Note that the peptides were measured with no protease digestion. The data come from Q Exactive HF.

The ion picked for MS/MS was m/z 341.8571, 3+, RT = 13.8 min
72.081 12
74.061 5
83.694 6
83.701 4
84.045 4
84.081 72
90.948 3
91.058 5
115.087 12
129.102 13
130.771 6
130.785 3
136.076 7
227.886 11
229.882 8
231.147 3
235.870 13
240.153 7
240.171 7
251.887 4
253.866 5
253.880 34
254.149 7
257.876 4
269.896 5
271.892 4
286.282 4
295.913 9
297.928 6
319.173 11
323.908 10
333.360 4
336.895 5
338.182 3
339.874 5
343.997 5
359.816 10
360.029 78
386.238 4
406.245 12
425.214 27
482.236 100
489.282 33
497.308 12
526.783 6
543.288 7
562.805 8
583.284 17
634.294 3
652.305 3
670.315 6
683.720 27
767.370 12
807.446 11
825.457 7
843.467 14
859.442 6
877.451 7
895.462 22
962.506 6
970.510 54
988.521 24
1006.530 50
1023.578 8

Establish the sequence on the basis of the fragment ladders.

Converting the precursor at m/z 341.8571 (3+) to neutral mass gives 1022.549 Da.

The y series is read from the C-terminus and starts from water plus a proton (19.018):
y2 338.182: +319.164 = a gap consistent with R + Y
y3 425.214: +87.032 = S
y4 482.236: +57.022 = G
y5 583.284: +101.048 = T
y6 670.315: +87.031 = S
y7 767.370: +97.055 = P
y8 895.462: +128.092 = K
MH+ minus the last y ion: 128.09 = K

These singly charged ions give only part of the sequence: KKPSTGS[gap 319.164].

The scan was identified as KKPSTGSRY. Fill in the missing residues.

- RY: calculated 319.164, observed 319.164
The whole peptide comes to 1022.551 Da, against 1022.549 measured.

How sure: secure, 99%
Fragment matches:
338.182	y2
425.214	y3
482.236	y4
583.284	y5
670.315	y6
767.370	y7
895.462	y8
129.102	b2^2
652.305	y6-H2O
877.451	y8-H2O
240.171	b2-NH3
825.457	b8-NH3
74.061	immonium T
84.081	immonium K-NH3
136.076	immonium Y